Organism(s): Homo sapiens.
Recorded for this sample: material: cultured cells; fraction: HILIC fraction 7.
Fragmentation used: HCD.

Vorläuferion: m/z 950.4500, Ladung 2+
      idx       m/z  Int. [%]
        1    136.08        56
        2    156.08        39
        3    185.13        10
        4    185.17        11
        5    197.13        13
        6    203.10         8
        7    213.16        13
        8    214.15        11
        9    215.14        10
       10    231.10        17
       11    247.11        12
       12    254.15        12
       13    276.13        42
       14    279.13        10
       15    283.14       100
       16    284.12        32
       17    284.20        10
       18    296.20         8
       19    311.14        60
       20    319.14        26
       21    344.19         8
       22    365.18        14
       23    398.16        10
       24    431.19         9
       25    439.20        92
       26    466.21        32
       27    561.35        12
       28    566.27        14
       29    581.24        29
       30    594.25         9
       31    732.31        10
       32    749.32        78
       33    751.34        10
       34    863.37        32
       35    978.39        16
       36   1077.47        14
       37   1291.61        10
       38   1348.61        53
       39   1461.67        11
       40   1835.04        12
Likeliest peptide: YFQIGTIVDNPADFYH
How sure: 0.99
PTMs: none | Chemical formula: C90H122N20O26 | Calculated mass: 1898.8839 Da | Intensity explained: 80% | Backbone bonds with an ion: 12 of 15 | Observed mass: 1898.885 Da
Interpreted peaks: 283.14 -> a2, 439.20 -> b3, 749.32 -> y6, 311.14 -> b2, 136.08 -> Y immonium, 1348.61 -> y12, 276.13 -> int. FQ, 156.08 -> y1, 466.21 -> y3, 863.37 -> y7, 284.12 -> int. PAD, 581.24 -> y4, 319.14 -> y2, 978.39 -> y8, 1077.47 -> y9, 197.13 -> int. TI-H2O, 213.16 -> int. IV, 185.17 -> int. IV-CO, 1291.61 -> y11, 215.14 -> int. TI, 594.25 -> int. PADFY, 431.19 -> int. PADF